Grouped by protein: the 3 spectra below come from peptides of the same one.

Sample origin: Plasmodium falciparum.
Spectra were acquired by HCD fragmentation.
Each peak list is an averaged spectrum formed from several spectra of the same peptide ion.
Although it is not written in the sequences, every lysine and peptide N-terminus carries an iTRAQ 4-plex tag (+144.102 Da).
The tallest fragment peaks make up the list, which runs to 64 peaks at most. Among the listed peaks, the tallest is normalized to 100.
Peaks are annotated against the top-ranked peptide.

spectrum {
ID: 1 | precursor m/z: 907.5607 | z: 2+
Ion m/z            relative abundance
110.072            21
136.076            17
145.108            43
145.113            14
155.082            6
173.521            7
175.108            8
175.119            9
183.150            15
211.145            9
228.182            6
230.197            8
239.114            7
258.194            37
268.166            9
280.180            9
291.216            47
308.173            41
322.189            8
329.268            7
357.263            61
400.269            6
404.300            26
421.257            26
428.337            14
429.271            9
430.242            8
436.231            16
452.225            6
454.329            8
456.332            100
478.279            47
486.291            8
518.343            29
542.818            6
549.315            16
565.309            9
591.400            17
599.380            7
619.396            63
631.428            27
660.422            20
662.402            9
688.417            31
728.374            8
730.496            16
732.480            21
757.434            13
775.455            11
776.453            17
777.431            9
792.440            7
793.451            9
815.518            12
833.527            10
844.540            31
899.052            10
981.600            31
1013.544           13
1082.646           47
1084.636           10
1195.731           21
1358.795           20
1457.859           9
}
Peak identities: 110.072 is H immonium, 136.076 is Y immonium, 145.108 is intact tag, 230.197 is a1, 239.114 is int(TH), 258.194 is b1, 291.216 is y1, 329.268 is a2, 357.263 is b2, 404.300 is y2, 428.337 is a3, 452.225 is int(THNV), 456.332 is b3, 518.343 is y3, 542.818 is b8^2, 591.400 is a4, 619.396 is b4, 631.428 is y4, 730.496 is y5, 732.480 is b5, 815.518 is b6-H2O, 833.527 is b6, 844.540 is y6, 899.052 is precursor-NH3^2, 981.600 is y7, 1082.646 is y8, 1084.636 is b8, 1195.731 is y9, 1358.795 is y10, 1457.859 is y11
Best match: LVVYITHNVLNLK
Estimated confidence: firm, 99%

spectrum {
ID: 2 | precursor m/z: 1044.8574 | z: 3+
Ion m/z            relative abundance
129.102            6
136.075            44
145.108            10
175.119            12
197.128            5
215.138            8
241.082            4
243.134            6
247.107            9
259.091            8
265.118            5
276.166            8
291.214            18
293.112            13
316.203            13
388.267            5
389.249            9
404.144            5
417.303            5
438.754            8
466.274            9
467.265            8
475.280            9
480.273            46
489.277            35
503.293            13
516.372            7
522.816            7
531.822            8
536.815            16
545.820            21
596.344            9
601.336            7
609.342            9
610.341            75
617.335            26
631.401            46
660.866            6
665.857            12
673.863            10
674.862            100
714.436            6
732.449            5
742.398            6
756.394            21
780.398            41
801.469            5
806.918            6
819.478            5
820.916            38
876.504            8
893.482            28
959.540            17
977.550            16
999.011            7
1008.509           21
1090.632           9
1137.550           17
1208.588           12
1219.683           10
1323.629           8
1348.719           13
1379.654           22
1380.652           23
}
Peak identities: 136.075 is Y immonium, 145.108 is intact tag, 175.119 is y1, 197.128 is int(TL-H2O), 215.138 is int(TL), 241.082 is int(EE-H2O), 243.134 is int(LE), 259.091 is int(EE), 265.118 is int(EY-CO), 276.166 is y2, 293.112 is int(EY), 316.203 is b3^2, 389.249 is y3, 417.303 is b1, 438.754 is b6^2, 480.273 is b7-H2O^2, 489.277 is b7^2, 503.293 is y4, 516.372 is b2, 536.815 is b8-H2O^2, 545.820 is b8^2, 601.336 is b9-H2O^2, 610.341 is b9^2, 617.335 is y5, 631.401 is b3, 665.857 is b10-H2O^2, 674.862 is b10^2, 714.436 is b4-H2O, 732.449 is b4, 756.394 is b11^2, 780.398 is y6, 801.469 is b5-H2O, 819.478 is b5, 820.916 is b12^2, 876.504 is b6, 893.482 is y7, 959.540 is b7-H2O, 977.550 is b7, 1008.509 is y8, 1090.632 is b8, 1137.550 is y9, 1208.588 is y10, 1219.683 is b9, 1348.719 is b10, 1379.654 is y12, 1380.652 is y12 M+1
Best match: KVDTSGTLEEYELGNAEDIYNNLTR
Estimated confidence: firm, 99%

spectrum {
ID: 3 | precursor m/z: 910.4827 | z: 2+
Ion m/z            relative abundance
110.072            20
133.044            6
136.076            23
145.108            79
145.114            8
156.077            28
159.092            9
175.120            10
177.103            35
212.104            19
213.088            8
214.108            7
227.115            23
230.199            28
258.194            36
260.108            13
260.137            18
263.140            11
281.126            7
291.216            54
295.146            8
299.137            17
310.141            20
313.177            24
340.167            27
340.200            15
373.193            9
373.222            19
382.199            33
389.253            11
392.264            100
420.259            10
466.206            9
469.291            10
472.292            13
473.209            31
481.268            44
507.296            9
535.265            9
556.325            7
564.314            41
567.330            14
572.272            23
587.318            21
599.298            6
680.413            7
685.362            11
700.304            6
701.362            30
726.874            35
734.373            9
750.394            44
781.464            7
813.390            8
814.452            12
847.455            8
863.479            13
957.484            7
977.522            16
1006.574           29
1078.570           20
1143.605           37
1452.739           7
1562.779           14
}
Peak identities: 145.108 is intact tag, 159.092 is W immonium, 230.199 is a1, 258.194 is b1, 281.126 is int(PNS-H2O), 291.216 is y1, 299.137 is int(PNS), 392.264 is y2, 469.291 is b3, 507.296 is y3, 556.325 is b4, 564.314 is y4, 700.304 is int(PNSWTN), 750.394 is y5, 863.479 is y6, 977.522 is y7, 1078.570 is y8, 1562.779 is y12
Best match: LPNSWTNLWGDTK
Estimated confidence: firm, 99%

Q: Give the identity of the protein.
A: Serine-repeat antigen protein 6 (SERA6, Q9TY96).

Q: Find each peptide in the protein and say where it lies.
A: LVVYITHNVLNLK (245-257), KVDTSGTLEEYELGNAEDIYNNLTR (428-452), LPNSWTNLWGDTK (723-735).

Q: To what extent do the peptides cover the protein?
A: Coverage: 51 of 1031 residues, 5%.